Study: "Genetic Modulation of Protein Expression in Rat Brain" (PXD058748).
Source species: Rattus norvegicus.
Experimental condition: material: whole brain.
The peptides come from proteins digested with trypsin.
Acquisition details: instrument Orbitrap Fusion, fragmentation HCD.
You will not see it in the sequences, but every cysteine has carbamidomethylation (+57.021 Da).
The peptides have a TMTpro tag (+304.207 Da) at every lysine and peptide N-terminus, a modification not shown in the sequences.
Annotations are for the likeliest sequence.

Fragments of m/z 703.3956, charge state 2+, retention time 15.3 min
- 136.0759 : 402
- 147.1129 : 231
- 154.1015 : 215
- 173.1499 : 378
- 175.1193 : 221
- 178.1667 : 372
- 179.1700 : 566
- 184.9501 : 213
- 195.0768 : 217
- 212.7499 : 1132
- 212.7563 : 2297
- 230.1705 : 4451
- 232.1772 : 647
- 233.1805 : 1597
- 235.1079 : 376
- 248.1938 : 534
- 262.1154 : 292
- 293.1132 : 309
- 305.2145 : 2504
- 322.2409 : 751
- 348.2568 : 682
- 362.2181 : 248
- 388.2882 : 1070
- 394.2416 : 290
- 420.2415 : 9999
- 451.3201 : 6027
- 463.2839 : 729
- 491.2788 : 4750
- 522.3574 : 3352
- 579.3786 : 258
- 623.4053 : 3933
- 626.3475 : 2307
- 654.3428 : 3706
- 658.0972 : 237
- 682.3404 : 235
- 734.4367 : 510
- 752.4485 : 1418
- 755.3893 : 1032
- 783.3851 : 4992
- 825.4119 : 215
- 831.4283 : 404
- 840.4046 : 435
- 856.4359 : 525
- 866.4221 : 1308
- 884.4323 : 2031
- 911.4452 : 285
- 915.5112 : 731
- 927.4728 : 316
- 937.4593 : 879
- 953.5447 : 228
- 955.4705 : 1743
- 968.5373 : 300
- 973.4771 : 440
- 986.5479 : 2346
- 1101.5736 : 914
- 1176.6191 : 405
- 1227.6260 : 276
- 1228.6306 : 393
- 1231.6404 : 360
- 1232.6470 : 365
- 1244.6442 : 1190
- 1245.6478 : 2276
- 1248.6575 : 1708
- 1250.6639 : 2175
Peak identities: {"y1": 451.3201, "y2": 522.3574, "y3": 623.4053, "y4": 752.4485, "y5": 915.5112, "y6": 986.5479, "b1": 420.2415, "b2": 491.2788, "b3": 654.3428, "b4": 783.3851, "b5": 884.4323, "b6": 955.4705, "y4-18": 734.4367, "y6-18": 968.5373, "b5-18": 866.4221, "b6-18": 937.4593, "a2": 463.2839, "a3": 626.3475, "a4": 755.3893, "a5": 856.4359, "a6": 927.4728, "internal-AY": 235.1079, "internal-YE": 293.1132, "Imm-Y": 136.0759, "whole tag": 305.2145}
Peptide call: DAYETAK (very strong)
Modifications: only the fixed ones; Elemental formula: C50[13C]14H102N10[15N]4O20; Mass error: +1.5 ppm; Explained intensity: 66%; Backbone bonds with an ion: 6 of 6; Taxon: Rattus norvegicus; Order not shown by the fragments: none